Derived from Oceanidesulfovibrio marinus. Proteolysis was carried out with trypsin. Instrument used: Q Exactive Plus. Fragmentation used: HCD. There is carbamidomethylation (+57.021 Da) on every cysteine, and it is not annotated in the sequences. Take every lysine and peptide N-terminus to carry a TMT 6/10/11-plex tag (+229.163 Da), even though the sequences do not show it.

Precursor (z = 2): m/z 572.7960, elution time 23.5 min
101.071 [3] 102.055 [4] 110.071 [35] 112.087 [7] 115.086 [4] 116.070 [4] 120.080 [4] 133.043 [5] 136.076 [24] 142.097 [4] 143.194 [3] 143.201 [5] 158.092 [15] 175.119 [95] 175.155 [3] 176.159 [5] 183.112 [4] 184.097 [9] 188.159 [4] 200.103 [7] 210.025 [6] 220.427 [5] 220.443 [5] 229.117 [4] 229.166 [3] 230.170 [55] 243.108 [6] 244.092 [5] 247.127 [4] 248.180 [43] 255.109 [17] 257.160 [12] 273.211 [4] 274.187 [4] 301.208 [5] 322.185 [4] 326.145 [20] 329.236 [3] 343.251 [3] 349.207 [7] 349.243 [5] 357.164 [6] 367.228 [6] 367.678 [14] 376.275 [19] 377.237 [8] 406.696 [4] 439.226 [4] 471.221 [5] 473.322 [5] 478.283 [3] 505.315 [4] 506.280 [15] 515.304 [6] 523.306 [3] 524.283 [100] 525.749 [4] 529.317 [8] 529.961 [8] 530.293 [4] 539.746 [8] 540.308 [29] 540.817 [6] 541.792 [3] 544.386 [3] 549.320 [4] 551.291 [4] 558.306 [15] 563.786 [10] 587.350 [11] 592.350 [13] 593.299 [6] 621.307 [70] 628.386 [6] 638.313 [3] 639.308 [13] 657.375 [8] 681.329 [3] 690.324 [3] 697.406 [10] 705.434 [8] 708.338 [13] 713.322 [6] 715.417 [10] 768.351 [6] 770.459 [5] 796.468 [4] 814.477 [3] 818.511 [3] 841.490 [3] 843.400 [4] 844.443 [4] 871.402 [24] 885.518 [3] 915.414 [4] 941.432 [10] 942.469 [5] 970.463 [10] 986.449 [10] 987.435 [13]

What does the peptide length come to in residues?
A total of 7 residues.

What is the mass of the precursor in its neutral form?
It is 1143.577 Da, since (m/z − 1.00728) × 2 gives that value.

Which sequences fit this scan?
FEN[Deamidated]SYVR
P(correct): 99%

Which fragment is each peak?
524.283 -> y4 | 175.119 -> y1 | 621.307 -> b3 | 230.170 -> intact tag | 136.076 -> imm(Y) | 871.402 -> b5 | 158.092 -> y1-NH3 | 506.280 -> b2 | 639.308 -> y5 | 708.338 -> b4 | 257.160 -> y2-NH3 | 563.786 -> p-H2O²⁺ | 970.463 -> b6 | 377.237 -> b1 | 112.087 -> imm(R-NH3) | 768.351 -> y6 | 942.469 -> a6 | 349.243 -> a1 | 274.187 -> y2 | 102.055 -> imm(E) | 120.080 -> imm(F) | 478.283 -> a2 | 690.324 -> b4-H2O

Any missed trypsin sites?
Missed sites: 0.

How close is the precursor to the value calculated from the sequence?
The computed m/z is 572.7954; the error is therefore +1.0 ppm.

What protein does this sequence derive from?
Phosphoribosylamine--glycine ligase (purD, A0ABX6NHR4), residues 407 to 413.

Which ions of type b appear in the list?
b1, b2, b3, b4, b5 and b6.